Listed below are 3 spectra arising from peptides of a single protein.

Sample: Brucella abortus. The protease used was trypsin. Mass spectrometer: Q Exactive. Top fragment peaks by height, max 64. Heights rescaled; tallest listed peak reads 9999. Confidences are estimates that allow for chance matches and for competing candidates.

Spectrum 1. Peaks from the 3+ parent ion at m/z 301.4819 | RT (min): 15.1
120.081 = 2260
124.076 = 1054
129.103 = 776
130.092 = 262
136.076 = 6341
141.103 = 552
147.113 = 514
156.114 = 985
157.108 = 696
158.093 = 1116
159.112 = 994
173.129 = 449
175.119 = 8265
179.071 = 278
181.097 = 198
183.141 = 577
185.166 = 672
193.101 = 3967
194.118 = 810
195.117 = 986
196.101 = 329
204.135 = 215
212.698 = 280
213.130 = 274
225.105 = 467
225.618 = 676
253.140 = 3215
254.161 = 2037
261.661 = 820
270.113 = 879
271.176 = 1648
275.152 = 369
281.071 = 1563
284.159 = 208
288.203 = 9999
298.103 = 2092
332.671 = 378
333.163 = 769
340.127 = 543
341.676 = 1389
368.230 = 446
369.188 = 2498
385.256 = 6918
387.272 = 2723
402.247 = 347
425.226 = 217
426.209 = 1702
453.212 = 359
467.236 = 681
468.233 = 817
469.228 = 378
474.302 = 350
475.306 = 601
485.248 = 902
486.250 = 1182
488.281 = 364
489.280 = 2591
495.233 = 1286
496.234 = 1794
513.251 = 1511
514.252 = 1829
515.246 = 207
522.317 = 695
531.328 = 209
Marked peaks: 175.119: y1 +R, 288.203: y2 +I, 385.256: y3 +P, 522.317: y4 +H, 261.661: y4^2, 341.676: y5^2 +C[+57.0215], 157.108: y1-18, 158.093: y1-17, 271.176: y2-17, 368.230: y3-17, 333.163: y5-17^2, 136.076: immonium Y
Candidate: GYC[+57.0215]HPIR
P(correct): 99%
Also possible: n/a
Another precursor seems to contribute: RPDGSVIR/3 at m/z 300.51, with 254.161: b2, 369.188: b3, 387.272: y3, 426.209: b4, 474.302: y4, 531.328: y5

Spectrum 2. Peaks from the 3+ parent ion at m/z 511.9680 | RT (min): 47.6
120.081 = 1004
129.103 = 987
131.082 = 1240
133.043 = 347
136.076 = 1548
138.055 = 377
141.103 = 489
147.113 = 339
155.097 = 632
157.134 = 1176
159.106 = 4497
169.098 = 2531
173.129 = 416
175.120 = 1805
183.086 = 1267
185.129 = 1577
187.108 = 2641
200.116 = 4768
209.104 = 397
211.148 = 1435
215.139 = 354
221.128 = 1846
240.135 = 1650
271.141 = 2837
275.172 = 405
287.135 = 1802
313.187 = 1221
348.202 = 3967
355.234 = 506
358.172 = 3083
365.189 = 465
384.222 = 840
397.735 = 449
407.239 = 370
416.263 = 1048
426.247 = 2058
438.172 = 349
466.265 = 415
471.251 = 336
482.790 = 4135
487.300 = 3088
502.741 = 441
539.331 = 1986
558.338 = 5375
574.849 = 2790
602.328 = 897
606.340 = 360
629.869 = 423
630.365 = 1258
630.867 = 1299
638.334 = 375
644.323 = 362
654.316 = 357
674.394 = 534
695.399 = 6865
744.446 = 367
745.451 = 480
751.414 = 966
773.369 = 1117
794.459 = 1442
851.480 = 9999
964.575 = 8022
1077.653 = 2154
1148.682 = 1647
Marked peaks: 175.120: y1 +R, 416.263: y4 +GIA, 487.300: y5 +A, 558.338: y6 +A, 695.399: y7 +H, 348.202: y7^2, 794.459: y8 +V, 397.735: y8^2, 851.480: y9 +G, 426.247: y9^2, 964.575: y10 +L, 482.790: y10^2, 1077.653: y11 +I, 539.331: y11^2, 1148.682: y12 +A, 574.849: y12^2, 674.394: y14^2 +AQ, 187.108: b2 +VS, 630.365: y13-17^2, 169.098: b2-18, 240.135: b3-18, 157.134: internal AI-28, 185.129: internal AI, 209.104: internal HA, 271.141: internal AQA, 287.135: internal SAQ, 313.187: internal QAI, 355.234: internal AILG, 358.172: internal SAQA, 384.222: internal AQAI, 407.239: internal LGVH, 630.867: y13-17^2 iso1
Candidate: VSAQAILGVHAAGIAR
P(correct): 99%
Also possible: n/a

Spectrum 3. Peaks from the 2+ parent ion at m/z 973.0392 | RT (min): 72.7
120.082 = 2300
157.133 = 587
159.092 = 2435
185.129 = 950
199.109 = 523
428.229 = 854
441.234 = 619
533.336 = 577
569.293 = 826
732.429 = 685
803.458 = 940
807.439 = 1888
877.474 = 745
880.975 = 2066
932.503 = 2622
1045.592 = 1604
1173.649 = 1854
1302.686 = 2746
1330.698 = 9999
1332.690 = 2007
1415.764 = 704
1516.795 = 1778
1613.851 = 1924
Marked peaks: 533.336: y5, 732.429: y7 +AQ, 803.458: y8 +A, 932.503: y9 +E, 1045.592: y10 +I, 1173.649: y11 +Q, 1302.686: y12 +E, 1415.764: y13 +I, 1516.795: y14 +T, 1613.851: y15 +P, 807.439: y15^2, 880.975: y16^2 +F, 185.129: b2 +AI, 157.133: a2, 199.109: internal PT, 441.234: internal PTIE, 569.293: internal PTIEQ, 120.082: immonium F
Candidate: AIFPTIEQIEAAQATITK
P(correct): 99%
Also possible: n/a

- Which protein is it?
  ABC transporter, periplasmic substrate-binding protein (BruAb2_0113, Q579X1).

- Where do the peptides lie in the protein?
  VSAQAILGVHAAGIAR (181-196), GYCHPIR (306-312), AIFPTIEQIEAAQATITK (339-356).

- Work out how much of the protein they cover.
  41 of 367 residues (11%).